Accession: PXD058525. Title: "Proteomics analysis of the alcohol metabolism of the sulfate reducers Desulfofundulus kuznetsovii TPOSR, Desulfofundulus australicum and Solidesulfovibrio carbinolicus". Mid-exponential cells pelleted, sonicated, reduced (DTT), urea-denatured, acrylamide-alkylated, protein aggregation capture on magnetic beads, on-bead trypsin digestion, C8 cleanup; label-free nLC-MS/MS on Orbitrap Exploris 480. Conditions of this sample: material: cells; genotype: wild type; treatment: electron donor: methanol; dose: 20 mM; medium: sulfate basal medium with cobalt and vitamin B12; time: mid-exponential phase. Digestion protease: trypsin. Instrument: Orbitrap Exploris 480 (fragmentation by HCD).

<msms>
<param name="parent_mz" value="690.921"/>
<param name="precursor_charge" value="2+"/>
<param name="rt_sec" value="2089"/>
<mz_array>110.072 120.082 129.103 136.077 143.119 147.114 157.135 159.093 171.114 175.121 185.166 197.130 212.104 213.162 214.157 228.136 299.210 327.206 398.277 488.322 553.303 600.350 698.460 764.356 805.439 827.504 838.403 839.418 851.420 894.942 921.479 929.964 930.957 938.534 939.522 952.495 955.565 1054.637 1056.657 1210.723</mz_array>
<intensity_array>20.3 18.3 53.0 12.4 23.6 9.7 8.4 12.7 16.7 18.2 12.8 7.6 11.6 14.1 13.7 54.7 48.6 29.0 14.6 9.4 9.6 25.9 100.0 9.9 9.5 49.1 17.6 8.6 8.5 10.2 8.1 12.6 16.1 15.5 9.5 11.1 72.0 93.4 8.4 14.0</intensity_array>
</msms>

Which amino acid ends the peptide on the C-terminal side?
Arginine [R].

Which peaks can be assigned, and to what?
y1 = 175.121, y4 = 488.322, y6 = 698.460, y7 = 827.504, y8 = 955.565, y9 = 1054.637, y11 = 1210.723, b2 = 171.114, b3 = 228.136, b4 = 327.206, y8-NH3 = 938.534, a2 = 143.119, a4 = 299.210

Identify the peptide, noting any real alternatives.
GLGVVQEPLSIIR
Certainty: secure, 99%

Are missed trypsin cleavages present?
None.